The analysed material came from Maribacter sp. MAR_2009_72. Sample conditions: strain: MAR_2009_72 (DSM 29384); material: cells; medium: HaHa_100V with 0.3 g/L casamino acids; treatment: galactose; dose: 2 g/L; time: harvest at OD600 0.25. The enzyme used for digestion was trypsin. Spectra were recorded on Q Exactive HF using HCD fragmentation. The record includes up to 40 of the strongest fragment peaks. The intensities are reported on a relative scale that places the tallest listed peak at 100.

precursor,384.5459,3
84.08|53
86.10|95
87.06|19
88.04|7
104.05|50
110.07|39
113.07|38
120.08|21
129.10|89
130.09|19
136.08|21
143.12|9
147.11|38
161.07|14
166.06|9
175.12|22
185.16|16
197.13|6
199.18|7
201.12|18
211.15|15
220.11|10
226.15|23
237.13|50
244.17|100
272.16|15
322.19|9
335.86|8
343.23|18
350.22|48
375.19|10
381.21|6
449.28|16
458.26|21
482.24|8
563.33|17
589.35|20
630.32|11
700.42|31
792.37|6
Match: VHIVNMDVPK (99%)
Mods: none | Intensity explained: 69%
Identified fragments:
mz,ion
84.08,K-NH3 immonium
86.10,L/I immonium
87.06,N immonium
88.04,D immonium
104.05,M immonium
110.07,H immonium
129.10,y1-H2O
130.09,y1-NH3
147.11,y1
197.13,VP internal
226.15,y2-H2O
237.13,b2
244.17,y2
343.23,y3
350.22,b3
449.28,b4
458.26,y4
563.33,b5
792.37,b7-NH3